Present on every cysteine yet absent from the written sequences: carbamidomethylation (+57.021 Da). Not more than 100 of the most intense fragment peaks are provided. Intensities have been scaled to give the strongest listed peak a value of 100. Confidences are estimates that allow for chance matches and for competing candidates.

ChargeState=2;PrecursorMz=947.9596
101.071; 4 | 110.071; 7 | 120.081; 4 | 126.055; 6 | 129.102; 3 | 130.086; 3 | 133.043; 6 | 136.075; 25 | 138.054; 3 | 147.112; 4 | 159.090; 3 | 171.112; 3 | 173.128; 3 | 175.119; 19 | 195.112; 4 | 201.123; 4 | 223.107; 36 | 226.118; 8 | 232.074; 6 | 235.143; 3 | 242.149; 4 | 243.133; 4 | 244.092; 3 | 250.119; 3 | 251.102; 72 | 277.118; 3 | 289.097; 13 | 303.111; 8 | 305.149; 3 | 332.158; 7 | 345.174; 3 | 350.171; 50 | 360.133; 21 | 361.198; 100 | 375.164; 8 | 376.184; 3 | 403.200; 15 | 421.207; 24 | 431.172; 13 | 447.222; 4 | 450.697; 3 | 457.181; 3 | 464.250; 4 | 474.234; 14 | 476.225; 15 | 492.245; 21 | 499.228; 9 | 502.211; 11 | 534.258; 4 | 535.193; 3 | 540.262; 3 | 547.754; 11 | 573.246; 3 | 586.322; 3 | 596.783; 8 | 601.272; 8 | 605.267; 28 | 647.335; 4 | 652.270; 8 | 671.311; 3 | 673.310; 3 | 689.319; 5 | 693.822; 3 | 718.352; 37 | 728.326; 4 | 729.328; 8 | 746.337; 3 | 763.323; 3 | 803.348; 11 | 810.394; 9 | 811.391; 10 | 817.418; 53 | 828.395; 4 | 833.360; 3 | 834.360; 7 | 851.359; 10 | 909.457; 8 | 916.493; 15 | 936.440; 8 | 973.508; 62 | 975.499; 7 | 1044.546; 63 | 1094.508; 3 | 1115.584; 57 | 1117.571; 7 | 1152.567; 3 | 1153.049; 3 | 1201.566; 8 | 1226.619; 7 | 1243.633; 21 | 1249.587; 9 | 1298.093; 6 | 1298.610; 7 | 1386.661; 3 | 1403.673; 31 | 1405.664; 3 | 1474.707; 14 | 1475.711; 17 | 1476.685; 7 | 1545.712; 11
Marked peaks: 361.198 y2, 251.102 b2, 1044.546 y9, 973.508 y8, 1115.584 y10, 817.418 y6, 350.171 b3, 718.352 y5, 223.107 a2, 1403.673 y12, 605.267 y4, 136.075 immonium Y, 421.207 b4, 360.133 internal ACQ, 1243.633 y11, 492.245 b5, 175.119 y1, 1475.711 y13 isotope, 476.225 y3, 403.200 b4-H2O, 916.493 y7, 1474.707 y13, 474.234 b5-H2O, 431.172 internal AACQ, 289.097 internal CQ, 652.270 b6, 303.111 internal AAC, 332.158 b3-H2O, 1226.619 y11-NH3, 133.043 immonium C(cam), 232.074 internal AC, 243.133 internal IE, 464.250 a5, 101.071 immonium Q, 242.149 internal VAA, 171.112 internal VA, 159.090 immonium W, 833.360 b8-H2O, 693.822 y12-NH3++
First choice: SYVAACQAAGVVIEDWR (confident, 99%)
Chemical formula: C83H127N23O26S
Precursor error: +0.2 ppm
Bond coverage: 15 of 16
From protein: IgGFc-binding protein (FCGBP, Q9Y6R7)
Precursor neutral mass: 1893.905 Da

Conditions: The sample material stems from Homo sapiens. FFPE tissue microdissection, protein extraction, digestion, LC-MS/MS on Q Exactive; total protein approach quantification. Recorded for this sample: material: colorectal tissue, microdissected cells (FFPE); clinical group: adenoma. Precursor fragmentation: HCD.